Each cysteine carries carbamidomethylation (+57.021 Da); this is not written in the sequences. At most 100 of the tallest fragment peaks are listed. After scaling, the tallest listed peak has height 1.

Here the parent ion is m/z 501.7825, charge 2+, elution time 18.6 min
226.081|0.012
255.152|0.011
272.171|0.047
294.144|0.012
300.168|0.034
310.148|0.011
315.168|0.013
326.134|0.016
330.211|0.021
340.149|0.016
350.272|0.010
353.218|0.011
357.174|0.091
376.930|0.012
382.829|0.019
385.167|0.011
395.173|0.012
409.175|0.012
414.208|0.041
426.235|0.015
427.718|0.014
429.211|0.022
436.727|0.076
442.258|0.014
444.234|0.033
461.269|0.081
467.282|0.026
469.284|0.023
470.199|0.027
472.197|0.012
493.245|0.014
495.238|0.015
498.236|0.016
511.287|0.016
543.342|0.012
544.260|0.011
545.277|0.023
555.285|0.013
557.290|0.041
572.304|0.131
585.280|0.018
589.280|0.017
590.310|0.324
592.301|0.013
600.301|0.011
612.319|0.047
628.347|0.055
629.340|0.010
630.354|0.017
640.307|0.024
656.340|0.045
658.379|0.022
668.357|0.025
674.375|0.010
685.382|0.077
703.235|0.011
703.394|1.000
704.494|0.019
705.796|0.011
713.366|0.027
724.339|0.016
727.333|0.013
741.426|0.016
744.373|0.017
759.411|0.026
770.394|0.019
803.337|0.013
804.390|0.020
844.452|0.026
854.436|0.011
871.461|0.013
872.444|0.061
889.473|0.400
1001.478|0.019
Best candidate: IWIENLSK
Probability: 99%
PTMs: none; Molecular formula: C47H75N11O13; Error: -4.1 ppm; Intensity explained: 69%; Backbone bonds with an ion: 5 of 7; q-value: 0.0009; Residues the ladder does not order: L6-K8
Annotation: y6 = 703.394; y7 = 889.473; y5 = 590.310; y5-H2O = 572.304; internal IEN = 357.174; y4 = 461.269; y6-H2O = 685.382; y7-NH3++ = 436.727; y7-NH3 = 872.444; a2 = 272.171; b5 = 656.340; b2 = 300.168; internal WIE = 429.211; y7-H2O = 871.461

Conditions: Cleavage enzyme: trypsin. Data acquired on timsTOF Pro.